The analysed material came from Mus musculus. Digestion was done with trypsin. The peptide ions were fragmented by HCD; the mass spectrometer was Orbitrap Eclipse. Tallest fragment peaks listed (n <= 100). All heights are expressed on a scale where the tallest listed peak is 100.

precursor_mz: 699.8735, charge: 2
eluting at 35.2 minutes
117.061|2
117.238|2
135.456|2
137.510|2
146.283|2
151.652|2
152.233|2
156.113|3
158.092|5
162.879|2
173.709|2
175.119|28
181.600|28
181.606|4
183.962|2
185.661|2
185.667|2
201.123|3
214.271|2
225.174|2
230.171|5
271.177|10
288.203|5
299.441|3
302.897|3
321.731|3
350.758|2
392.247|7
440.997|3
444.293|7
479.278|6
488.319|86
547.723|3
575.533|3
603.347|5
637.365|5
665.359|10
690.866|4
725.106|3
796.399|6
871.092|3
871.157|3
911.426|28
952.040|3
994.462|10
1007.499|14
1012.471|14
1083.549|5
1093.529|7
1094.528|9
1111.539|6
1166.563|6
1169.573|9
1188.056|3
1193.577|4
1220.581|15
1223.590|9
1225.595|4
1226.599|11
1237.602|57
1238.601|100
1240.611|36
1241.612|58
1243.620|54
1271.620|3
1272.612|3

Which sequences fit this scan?
[TMTpro]-SSWMDTVIR
Probability correct: 0.99
Other contenders: -

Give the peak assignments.
158.092: y1-NH3
175.119: y1
271.177: y2-NH3
288.203: y2
392.247: b1
479.278: b2
488.319: y4
603.347: y5
637.365: a3
665.359: b3
690.866: precursor-H2O++
796.399: b4
911.426: b5
994.462: b6-H2O
1007.499: y8
1012.471: b6
1083.549: a7
1093.529: b7-H2O
1094.528: b7-H2O 13C
1111.539: b7

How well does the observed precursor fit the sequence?
Error +1.9 ppm vs. calculated m/z 699.8722.